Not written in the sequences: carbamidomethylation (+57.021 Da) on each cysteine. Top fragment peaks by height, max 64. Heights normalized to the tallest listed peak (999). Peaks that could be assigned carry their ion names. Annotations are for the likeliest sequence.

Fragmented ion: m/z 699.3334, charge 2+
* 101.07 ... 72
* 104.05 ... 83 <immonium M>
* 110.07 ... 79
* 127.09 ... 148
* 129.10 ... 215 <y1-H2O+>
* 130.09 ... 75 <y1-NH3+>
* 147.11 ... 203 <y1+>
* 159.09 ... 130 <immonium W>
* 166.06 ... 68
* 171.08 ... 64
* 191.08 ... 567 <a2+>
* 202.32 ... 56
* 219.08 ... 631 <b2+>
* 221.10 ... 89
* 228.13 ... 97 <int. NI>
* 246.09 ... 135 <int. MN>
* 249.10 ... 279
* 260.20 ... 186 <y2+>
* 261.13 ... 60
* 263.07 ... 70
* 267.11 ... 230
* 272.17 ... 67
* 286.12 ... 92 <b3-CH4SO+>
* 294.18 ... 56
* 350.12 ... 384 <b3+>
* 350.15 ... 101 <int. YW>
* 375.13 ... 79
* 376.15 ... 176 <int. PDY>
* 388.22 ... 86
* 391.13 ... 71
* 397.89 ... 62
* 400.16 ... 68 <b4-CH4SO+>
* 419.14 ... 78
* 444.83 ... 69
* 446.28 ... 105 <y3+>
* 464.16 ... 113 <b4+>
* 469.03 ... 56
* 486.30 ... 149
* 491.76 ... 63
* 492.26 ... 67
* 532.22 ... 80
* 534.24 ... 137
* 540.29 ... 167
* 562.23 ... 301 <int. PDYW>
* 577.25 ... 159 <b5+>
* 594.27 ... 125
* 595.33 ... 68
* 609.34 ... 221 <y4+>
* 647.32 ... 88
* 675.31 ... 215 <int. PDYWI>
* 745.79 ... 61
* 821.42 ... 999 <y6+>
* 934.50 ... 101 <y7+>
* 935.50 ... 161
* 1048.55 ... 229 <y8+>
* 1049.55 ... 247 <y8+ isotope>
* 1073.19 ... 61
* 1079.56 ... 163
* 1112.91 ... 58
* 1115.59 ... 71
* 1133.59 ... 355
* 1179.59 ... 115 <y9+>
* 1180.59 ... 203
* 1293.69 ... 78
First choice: M[Oxidation]AMNIPDYWIK
Confidence: 99%
Runners-up: none in contention
Modifications: oxidation on M1 | Elemental formula: C64H96N14O17S2 | Matched intensity: 60% | Bond coverage: 8 of 10 | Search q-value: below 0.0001 | Observed mass: 1396.652 Da

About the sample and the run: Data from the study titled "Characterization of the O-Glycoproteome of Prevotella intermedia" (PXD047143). Taxon: Prevotella intermedia ATCC 25611 = DSM 20706. Recorded for this sample: strain: ATCC 25611. Digestion was done with trypsin. Recorded on Orbitrap Fusion Lumos.